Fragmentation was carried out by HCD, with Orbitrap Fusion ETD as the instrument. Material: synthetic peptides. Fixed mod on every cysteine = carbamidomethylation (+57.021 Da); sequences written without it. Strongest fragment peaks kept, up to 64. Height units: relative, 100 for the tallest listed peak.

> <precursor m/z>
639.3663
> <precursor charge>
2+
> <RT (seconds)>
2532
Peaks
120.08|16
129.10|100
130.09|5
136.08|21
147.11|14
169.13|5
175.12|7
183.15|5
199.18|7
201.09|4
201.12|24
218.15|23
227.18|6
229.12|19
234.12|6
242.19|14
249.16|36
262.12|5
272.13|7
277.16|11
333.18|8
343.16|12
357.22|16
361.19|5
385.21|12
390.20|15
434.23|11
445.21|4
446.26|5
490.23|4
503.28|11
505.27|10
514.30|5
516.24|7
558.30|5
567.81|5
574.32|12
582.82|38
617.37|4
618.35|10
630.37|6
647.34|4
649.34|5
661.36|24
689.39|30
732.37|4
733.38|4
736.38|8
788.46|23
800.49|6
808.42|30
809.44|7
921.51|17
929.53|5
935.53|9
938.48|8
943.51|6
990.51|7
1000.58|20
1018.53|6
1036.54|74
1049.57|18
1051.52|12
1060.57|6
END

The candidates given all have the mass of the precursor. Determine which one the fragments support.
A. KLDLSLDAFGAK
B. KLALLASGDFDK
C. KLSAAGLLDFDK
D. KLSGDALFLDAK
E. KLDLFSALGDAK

Candidate E, KLDLFSALGDAK. Matched b and y ions by option: 9 for A, 3 for B, 3 for C, 7 for D and 14 for E.

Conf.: almost certain
Peak assignments: {"147.11": "y1 +K", "218.15": "y2 +A", "333.18": "y3 +D", "390.20": "y4 +G", "503.28": "y5 +L", "574.32": "y6 +A", "661.36": "y7 +S", "808.42": "y8 +F", "921.51": "y9 +L", "1036.54": "y10 +D", "242.19": "b2 +KL", "357.22": "b3 +D", "617.37": "b5 +LF", "1060.57": "b10", "129.10": "y1-H2O", "130.09": "y1-NH3", "201.12": "y2-NH3", "1018.53": "y10-H2O", "120.08": "Imm-F", "809.44": "y8 iso1"}